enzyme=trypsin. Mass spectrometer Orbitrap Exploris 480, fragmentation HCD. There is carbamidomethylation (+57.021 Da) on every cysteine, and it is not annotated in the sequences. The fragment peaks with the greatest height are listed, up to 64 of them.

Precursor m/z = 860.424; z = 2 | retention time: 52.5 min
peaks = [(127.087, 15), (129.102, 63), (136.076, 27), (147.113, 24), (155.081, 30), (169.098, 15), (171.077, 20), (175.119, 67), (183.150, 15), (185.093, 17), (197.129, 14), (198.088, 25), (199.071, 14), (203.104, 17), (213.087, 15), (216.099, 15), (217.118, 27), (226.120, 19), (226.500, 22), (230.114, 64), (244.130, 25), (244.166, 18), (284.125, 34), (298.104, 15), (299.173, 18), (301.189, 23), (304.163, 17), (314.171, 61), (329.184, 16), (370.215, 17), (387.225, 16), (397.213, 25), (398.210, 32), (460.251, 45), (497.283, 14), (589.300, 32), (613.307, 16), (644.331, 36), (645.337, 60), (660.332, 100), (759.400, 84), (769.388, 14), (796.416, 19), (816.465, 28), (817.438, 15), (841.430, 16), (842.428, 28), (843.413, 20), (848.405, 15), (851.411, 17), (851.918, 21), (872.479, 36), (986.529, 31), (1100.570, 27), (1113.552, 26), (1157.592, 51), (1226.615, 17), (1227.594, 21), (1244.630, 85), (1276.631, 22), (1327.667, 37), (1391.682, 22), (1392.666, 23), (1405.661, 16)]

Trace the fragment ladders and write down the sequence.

Precursor neutral mass is 1718.833 Da (m/z 860.424, charge state 2+).

y ions: C-terminus first, starting mass water plus a proton (19.018):
y1 175.119: +156.101 = R
y2 304.163: +129.044 = E
y 460.251: +156.088 = maybe R, or G + V; order not shown
y 589.300: +129.049 = E
y 660.332: +71.032 = A
y 759.400: +99.068 = V
y 872.479: +113.079 = L/I
y 986.529: +114.050 = N
y 1100.570: +114.041 = N
y 1157.592: +57.022 = G
y 1244.630: +87.038 = S
y 1391.682: +147.052 = M(+15.99)
Between the last y ion and the whole peptide (MH+): 328.16 = residues left unassigned

The b ions, taken from the N-terminus, build up from a proton (1.007):
b 216.099: +215.092 = maybe N + T, or Q + S; order not shown
b 329.184: +113.085 = L/I

These singly charged ions give only part of the sequence: [gap 215.092]LM[+15.9949]SGNNLVAE[gap 156.088]ER. L stands for leucine or isoleucine, which have the same mass.

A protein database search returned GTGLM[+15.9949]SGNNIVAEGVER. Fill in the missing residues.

215.092 Da is GTG, whose residues add up to 215.091.
156.088 Da is GV, whose residues add up to 156.090.
Calculated mass 1718.826 Da; observed 1718.833 Da.

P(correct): 0.99
Annotation:
175.119 → y(1)
198.088 → b(3)-H2O
216.099 → b(3)
301.189 → a(4)
304.163 → y(2)
329.184 → b(4)
460.251 → y(4)
589.300 → y(5)
660.332 → y(6)
759.400 → y(7)
851.411 → p-H2O^2
851.918 → p-NH3^2
872.479 → y(8)
986.529 → y(9)
1100.570 → y(10)
1113.552 → b(12)-H2O
1157.592 → y(11)
1226.615 → y(12)-H2O
1227.594 → y(12)-NH3
1244.630 → y(12)
1327.667 → y(13)-CH4SO
1391.682 → y(13)